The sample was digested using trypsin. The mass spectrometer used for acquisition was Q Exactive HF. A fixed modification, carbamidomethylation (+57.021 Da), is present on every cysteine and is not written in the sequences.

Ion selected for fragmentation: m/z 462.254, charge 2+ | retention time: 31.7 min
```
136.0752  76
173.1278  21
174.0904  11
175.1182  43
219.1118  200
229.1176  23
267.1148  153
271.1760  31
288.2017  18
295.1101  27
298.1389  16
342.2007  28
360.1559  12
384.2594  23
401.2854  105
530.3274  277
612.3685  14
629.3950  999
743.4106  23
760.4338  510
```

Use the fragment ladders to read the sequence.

For the precursor at m/z 462.254 in charge state 2+, the neutral mass is 922.493 Da.

Reading the y ions from the C-terminus, with water plus a proton (19.018) as the start:
y1 175.1182: +156.1004 = R
y2 288.2017: +113.0835 = L/I
y3 401.2854: +113.0837 = L/I
y4 530.3274: +129.0420 = E
y5 629.3950: +99.0676 = V
y6 760.4338: +131.0388 = M
Delta (MH+ - last y): 163.07 = Y

The matched peptide reads YMVELLR and has a calculated mass of 922.495 Da. The mass differences alone cannot distinguish L from I.

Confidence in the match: confident
Assigned peaks: 136.0752 (immonium Y), 175.1182 (y1), 229.1176 (internal-VE), 267.1148 (a2), 271.1760 (y2-NH3), 288.2017 (y2), 295.1101 (b2), 342.2007 (internal-VEL), 360.1559 (internal-MVE), 384.2594 (y3-NH3), 401.2854 (y3), 530.3274 (y4), 612.3685 (y5-NH3), 629.3950 (y5), 743.4106 (y6-NH3), 760.4338 (y6)